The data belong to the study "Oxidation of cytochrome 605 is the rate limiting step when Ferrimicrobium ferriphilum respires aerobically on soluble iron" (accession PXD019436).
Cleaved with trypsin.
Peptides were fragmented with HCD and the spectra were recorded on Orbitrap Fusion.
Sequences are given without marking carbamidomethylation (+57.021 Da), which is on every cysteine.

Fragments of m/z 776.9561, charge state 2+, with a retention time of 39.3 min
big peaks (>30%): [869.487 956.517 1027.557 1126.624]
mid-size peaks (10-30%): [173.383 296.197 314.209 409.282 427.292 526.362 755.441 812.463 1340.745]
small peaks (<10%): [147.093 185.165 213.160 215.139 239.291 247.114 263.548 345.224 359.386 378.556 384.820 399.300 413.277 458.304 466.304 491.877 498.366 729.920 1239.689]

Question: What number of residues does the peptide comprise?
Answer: 16 residues.

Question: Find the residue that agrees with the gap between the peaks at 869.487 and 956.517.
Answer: The interval measures 87.030 and matches serine (S), residue mass 87.032.

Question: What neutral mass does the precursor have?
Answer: 1551.898 Da, the result of (m/z minus 1.00728) times 2.

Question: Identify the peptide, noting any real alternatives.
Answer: IVTLVASGGPAEIGLR
Certainty: 99%

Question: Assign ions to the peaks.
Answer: 185.165 a2, 213.160 b2, 215.139 int. TL, 296.197 b3-H2O, 314.209 b3, 345.224 y3, 399.300 a4, 409.282 b4-H2O, 413.277 int. VTLV, 427.292 b4, 458.304 y4, 498.366 a5, 526.362 b5, 755.441 y7, 812.463 y8, 869.487 y9, 956.517 y10, 1027.557 y11, 1126.624 y12, 1340.745 y14

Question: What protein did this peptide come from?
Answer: Putative acetolactate synthase large subunit IlvX (ilvX2, A0A0D8FTX8), residues 334 to 349.